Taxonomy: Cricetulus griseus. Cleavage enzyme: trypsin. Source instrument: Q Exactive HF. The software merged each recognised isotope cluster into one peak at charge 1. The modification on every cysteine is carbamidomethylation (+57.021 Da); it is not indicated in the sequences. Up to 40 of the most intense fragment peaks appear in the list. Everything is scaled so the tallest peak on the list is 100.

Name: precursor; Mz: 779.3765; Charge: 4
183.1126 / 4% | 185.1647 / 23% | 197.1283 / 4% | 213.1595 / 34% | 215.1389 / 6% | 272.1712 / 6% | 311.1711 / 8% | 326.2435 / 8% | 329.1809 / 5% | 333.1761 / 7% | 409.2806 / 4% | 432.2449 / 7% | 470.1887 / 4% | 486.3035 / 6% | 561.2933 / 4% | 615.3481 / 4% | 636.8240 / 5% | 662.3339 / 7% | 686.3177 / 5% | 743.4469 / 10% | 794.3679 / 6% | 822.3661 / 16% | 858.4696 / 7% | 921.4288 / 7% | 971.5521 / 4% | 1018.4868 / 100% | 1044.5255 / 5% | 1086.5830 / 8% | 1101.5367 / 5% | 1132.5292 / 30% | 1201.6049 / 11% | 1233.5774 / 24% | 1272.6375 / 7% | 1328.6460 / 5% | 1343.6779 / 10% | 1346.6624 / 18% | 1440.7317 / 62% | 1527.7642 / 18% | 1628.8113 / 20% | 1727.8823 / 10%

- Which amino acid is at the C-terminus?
  R, that is, arginine.

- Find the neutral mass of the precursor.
  3113.477 Da; that is (m/z − 1.00728) times 4.

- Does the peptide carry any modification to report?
  Negative.

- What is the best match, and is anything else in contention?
  1) SKYDSNVSGQSSFVTSPAADDIDKETLPR, probability 0.99

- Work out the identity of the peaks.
  1440.7317: y13, 1628.8113: y15, 1527.7642: y14, 1201.6049: y10, 1343.6779: y12, 743.4469: y6, 1727.8823: y16, 1086.5830: y9, 1272.6375: y11, 858.4696: y7, 272.1712: y2, 794.3679: b7, 486.3035: y4, 636.8240: y11++, 470.1887: int PAADD, 615.3481: y5, 971.5521: y8

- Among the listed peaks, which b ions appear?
  b7.

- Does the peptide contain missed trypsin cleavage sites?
  Yes, 2: after K2 and K24.

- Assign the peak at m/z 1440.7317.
  Assignment for m/z 1440.7317: y13, i.e. the last 13 residues (PAADDIDKETLPR), charge 1+.